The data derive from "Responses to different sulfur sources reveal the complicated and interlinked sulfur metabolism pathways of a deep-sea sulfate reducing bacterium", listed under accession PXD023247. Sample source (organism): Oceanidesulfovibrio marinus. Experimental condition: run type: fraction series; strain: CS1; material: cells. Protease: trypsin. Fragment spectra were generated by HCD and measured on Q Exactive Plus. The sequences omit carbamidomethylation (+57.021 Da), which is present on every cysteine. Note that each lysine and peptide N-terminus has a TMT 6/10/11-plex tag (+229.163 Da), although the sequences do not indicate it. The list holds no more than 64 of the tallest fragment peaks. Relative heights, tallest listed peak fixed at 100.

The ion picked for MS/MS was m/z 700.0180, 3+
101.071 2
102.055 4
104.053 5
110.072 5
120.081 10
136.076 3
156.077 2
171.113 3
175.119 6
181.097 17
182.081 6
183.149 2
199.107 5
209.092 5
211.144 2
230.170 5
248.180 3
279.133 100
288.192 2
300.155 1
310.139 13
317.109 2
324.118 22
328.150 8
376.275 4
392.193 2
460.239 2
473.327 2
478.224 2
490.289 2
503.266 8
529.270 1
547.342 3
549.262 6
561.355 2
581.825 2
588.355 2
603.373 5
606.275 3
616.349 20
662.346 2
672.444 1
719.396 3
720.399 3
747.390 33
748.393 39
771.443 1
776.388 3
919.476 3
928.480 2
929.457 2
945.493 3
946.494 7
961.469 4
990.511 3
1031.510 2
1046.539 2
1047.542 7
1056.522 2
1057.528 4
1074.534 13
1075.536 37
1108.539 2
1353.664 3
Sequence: M(+15.99)LISNDAFGQNIASSER
Confidence: 90%
PTMs: oxidation on M1
Molecular formula: C85[13C]4H145N24[15N]O31S
Calculated monoisotopic mass: 2097.0364 Da
Precursor mass error: -2.0 ppm
Explained intensity: 13%
Backbone bonds with an ion: 10 of 16
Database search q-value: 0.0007
Source protein: FprA family A-type flavoprotein (DQK91_13865, A0A6P1ZEH7)
Location: 162-178
Protein's organism: Oceanidesulfovibrio marinus
Measured neutral mass: 2097.032 Da
Order not shown by the fragments: M1-L2, S4-D6, G9-Q10, S14-E16
What each peak is: 120.081 [Imm-F], 549.262 [y5], 175.119 [y1], 104.053 [Imm-M], 603.373 [b3], 230.170 [cleaved tag], 961.469 [y9], 102.055 [Imm-E], 990.511 [b7], 776.388 [y7], 919.476 [b6], 478.224 [y4], 662.346 [y6], 101.071 [Imm-Q], 490.289 [b2], 1108.539 [y10]